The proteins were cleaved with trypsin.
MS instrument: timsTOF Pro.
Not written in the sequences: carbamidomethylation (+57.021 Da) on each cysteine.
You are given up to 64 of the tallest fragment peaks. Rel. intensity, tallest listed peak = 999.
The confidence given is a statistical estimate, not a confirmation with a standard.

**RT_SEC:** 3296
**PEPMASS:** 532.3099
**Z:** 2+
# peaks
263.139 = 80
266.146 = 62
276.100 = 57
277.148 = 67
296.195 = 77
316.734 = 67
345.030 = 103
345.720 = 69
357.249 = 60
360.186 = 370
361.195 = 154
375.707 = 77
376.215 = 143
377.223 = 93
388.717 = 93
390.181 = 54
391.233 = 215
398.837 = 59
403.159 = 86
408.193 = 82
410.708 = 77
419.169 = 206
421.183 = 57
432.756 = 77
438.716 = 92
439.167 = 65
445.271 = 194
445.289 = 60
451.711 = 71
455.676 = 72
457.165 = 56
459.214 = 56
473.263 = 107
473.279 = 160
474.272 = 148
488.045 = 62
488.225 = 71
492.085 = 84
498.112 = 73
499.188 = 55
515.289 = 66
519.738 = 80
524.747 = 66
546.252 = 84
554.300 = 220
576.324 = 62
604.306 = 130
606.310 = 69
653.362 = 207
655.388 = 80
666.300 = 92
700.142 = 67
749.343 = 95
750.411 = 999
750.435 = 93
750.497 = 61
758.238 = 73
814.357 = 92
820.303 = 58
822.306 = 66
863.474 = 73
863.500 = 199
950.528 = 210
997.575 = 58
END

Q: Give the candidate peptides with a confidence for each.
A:
* LSLPVYIMK (confidence 99%)

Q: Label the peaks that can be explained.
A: 750.411 -> y6+, 360.186 -> int(PVY), 554.300 -> y4+, 391.233 -> y3+, 950.528 -> y8+, 653.362 -> y5+, 863.500 -> y7+, 604.306 -> int(PVYIM), 408.193 -> int(YIM), 296.195 -> b3-H2O+, 375.707 -> y6++

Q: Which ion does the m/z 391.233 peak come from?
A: The ion y3+ gives the peak at m/z 391.233; it corresponds to the last 3 residues (IMK), charge 1+.